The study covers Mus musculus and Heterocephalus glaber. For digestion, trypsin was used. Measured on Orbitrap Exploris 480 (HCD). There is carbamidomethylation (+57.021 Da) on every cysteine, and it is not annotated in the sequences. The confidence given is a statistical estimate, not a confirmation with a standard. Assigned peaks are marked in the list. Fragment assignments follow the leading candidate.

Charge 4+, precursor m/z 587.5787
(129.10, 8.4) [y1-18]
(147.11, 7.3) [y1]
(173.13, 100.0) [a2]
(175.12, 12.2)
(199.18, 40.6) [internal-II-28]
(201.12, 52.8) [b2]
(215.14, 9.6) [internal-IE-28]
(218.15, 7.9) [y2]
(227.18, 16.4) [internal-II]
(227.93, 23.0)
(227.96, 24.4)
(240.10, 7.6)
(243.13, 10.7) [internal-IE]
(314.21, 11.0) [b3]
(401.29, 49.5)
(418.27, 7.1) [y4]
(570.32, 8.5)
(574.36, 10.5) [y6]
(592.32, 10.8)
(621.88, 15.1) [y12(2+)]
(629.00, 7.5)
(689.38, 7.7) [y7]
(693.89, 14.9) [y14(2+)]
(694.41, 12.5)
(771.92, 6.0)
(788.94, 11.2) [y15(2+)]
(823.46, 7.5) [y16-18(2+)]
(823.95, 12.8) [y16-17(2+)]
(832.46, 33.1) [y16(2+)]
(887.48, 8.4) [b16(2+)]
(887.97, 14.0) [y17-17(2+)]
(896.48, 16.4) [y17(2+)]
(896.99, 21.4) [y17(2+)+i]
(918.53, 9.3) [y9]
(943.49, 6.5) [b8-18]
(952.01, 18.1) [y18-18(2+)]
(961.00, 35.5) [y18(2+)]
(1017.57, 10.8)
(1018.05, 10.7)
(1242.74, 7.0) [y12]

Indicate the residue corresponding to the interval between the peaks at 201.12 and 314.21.
Gap: 113.09 | Match: leucine or isoleucine (L/I) | Residue mass: 113.08

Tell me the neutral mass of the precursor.
Computed: 2346.286 Da. Method: (m/z − 1.00728) × 4.

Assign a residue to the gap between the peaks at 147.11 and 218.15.
The separation is 71.04, consistent with alanine (A) at residue mass 71.04.

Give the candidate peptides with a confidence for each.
{"TVIIEQSW[+3.9949]GSPKVTKDGVTVAK": "fairly high, 90%"}

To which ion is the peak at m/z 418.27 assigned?
Ion y4 is the peak at m/z 418.27: the last 4 residues (TVAK), charge 1+.